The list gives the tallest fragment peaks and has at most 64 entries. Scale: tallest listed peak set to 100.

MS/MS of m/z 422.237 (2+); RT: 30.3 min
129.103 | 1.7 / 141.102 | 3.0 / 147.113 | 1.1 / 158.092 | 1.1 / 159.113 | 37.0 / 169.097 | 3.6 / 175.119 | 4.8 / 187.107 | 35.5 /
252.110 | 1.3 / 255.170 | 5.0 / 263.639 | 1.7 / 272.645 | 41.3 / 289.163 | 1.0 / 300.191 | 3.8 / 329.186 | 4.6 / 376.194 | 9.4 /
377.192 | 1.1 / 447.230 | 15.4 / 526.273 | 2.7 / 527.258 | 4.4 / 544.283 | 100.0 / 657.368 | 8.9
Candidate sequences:
- SVIPASNR (0.99)
Formula: C35H62N12O12 | Calculated mass: 842.4610 Da | Matched intensity: 95% | Bonds covered: 6 of 7 | Protein: Uridine phosphorylase 2 (UPP2, O95045)
Matched peaks:
y1-NH3	158.092
a2	159.113
b2-H2O	169.097
y1	175.119
b2	187.107
y5-H2O++	263.639
y5++	272.645
y2	289.163
b3	300.191
y6++	329.186
y3	376.194
y4	447.230
y5-H2O	526.273
y5-NH3	527.258
y5	544.283
y6	657.368

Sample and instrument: Sample source (organism): Homo sapiens. Note that fragmentation was by HCD.